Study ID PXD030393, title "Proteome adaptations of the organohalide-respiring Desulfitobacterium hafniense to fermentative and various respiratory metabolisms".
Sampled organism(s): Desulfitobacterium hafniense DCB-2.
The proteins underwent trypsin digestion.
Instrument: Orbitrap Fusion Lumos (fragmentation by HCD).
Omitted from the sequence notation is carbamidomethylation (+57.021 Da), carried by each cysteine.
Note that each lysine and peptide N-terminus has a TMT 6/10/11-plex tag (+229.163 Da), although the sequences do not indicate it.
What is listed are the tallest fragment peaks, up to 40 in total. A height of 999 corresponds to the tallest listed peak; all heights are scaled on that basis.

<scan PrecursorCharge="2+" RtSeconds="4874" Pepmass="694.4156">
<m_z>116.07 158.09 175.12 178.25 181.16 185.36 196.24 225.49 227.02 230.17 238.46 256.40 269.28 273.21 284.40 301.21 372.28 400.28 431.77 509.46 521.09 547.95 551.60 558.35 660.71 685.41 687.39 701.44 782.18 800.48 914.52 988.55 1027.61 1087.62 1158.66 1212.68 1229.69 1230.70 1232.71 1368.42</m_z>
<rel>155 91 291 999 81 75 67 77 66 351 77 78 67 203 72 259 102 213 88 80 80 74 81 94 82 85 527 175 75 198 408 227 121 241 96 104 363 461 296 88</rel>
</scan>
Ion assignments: y1 +R (175.12), y6 (701.44), y9 +GTE (988.55), y10 +V (1087.62), b1 +A (301.21), b2 +V (400.28), b4 +GT (558.35), b5 +E (687.39), b6 +I (800.48), b7 +N (914.52), b8 +L (1027.61), y1-NH3 (158.09), a1 (273.21), a2 (372.28), prec-H2O(2+) (685.41), cleaved tag (230.17)
What it could be: {"AVGTEINLVSR": 0.99}
PTMs: only the fixed ones
Chemical formula: C57[13C]4H107N16[15N]O19
Theoretical neutral mass: 1386.8034 Da
Mass error: +9.6 ppm
Matched intensity: 49%
Bond coverage: 8 of 10
Organism: Desulfitobacterium hafniense
Observed mass: 1386.817 Da
Stretches of unproven order: G3-T4, V9-S10